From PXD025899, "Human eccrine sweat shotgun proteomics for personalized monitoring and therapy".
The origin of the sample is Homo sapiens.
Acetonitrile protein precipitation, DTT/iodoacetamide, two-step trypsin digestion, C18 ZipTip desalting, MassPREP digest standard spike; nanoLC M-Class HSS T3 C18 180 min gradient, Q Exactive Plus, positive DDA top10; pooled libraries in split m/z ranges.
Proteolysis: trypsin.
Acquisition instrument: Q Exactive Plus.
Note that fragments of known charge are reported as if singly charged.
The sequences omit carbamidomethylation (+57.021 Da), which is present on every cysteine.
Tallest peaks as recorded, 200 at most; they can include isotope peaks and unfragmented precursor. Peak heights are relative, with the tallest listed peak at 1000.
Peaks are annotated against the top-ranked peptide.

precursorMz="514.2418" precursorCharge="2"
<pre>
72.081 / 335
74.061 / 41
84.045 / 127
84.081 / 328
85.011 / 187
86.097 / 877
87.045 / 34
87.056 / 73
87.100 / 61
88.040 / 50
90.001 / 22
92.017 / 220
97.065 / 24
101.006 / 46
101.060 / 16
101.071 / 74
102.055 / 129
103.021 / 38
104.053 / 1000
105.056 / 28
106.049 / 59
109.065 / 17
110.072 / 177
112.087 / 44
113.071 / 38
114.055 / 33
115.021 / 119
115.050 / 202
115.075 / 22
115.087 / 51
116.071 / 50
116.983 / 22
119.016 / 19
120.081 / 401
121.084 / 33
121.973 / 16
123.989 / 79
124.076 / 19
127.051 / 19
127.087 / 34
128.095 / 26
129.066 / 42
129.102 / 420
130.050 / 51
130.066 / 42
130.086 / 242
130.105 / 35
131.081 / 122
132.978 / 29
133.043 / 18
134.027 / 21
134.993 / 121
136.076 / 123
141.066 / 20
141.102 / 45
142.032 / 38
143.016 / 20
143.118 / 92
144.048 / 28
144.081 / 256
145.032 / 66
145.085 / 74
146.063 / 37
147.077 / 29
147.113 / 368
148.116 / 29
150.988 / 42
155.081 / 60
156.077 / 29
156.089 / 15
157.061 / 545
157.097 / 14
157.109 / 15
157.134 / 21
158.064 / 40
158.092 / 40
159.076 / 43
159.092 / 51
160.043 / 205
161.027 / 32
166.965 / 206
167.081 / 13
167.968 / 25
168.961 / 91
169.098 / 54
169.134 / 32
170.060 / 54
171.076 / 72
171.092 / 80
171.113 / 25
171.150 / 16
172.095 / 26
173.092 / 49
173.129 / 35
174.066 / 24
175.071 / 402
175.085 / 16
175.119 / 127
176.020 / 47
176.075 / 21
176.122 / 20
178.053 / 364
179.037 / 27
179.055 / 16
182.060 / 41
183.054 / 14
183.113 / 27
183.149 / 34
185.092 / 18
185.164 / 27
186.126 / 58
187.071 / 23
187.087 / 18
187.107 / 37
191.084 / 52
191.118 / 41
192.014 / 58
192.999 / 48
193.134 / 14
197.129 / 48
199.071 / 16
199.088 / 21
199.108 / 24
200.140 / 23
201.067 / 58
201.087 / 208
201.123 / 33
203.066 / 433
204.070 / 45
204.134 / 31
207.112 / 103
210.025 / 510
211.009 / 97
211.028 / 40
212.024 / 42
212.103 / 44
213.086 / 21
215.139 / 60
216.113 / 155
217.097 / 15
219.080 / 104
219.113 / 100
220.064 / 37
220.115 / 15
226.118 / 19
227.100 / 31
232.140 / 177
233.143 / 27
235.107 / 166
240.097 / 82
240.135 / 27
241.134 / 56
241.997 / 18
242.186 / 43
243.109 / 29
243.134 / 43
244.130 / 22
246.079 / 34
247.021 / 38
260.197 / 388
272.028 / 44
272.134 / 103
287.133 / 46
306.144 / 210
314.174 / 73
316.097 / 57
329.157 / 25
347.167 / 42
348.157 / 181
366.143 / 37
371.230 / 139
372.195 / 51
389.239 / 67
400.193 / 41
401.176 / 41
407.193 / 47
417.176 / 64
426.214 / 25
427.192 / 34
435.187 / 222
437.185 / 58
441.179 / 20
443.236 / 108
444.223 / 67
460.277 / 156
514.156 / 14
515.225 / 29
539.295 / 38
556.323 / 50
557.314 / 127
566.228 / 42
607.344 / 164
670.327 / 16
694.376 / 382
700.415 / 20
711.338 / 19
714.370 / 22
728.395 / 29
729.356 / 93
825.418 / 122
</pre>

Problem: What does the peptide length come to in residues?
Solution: Residue count: 9.

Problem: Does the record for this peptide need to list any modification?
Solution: The answer is no.

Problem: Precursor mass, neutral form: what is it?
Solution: Take the m/z, subtract 1.00728, multiply what remains by 2, and you get 1026.469 Da.

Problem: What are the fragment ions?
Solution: 147.113 y1 | 260.197 y2 | 389.239 y3 | 460.277 y4 | 607.344 y5 | 694.376 y6 | 825.418 y7 | 203.066 b2 | 129.102 y1-H2O | 130.086 y1-NH3 | 242.186 y2-H2O | 371.230 y3-H2O | 316.097 b3-H2O | 175.071 a2 | 306.144 int. SFA | 348.157 int. FAE | 435.187 int. SFAE | 437.185 int. MSFA | 84.045 E-H2O immonium | 84.081 K-NH3 immonium | 86.097 L/I immonium | 88.040 D immonium | 102.055 E immonium | 104.053 M immonium | 120.081 F immonium | 87.100 L/I immonium M+1 | 105.056 M immonium M+1 | 121.084 F immonium M+1 | 148.116 y1 M+1 | 204.070 b2 M+1

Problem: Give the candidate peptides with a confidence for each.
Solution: SDMSFAEIK
Certainty: near certain

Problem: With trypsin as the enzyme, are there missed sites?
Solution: There are none.

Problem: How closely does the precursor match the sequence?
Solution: Theory gives m/z 514.2419; the error is then -0.1 ppm.